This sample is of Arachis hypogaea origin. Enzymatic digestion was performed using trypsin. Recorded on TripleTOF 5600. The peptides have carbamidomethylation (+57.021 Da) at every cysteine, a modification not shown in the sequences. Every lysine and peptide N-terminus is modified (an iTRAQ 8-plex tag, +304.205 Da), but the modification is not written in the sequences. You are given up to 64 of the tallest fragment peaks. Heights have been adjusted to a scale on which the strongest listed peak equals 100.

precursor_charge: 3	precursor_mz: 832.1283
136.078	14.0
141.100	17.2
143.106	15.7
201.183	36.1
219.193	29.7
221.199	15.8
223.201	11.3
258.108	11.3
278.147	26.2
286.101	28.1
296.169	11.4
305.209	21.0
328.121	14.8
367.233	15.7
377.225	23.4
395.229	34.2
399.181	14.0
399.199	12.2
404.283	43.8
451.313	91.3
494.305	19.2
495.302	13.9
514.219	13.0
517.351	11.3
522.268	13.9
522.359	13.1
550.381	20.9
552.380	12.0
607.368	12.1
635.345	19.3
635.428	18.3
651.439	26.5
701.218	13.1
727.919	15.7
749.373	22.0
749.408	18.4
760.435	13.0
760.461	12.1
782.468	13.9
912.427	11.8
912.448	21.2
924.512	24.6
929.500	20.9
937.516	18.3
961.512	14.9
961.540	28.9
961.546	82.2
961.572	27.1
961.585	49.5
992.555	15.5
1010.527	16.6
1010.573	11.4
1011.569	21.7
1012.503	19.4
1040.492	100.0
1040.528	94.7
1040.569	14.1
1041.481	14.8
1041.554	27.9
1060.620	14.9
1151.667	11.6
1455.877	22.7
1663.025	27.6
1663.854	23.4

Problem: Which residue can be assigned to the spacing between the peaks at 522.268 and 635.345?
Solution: That is a gap of 113.077, so it matches leucine or isoleucine (L/I) (residue mass 113.084).

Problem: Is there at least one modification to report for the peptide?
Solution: No, none to report.

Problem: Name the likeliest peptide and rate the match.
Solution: CGINYQPPTVVPGGDLAK
ID confidence: almost certain
Other contenders: n/a

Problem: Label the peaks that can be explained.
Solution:
y1	451.31
y2	522.36
y3	635.43
y7	961.57
y8	1060.62
y12^2	727.92
b2	522.27
b3	635.35
b4	749.37
b5	912.45
b6	1040.53
internal-PPTV	395.23
Imm-Y	136.08
tag ion	305.21

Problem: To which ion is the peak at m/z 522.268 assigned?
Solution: m/z 522.268 is identified as b2, representing the first 2 residues (CG), charge 1+.

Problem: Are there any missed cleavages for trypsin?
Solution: No missed sites.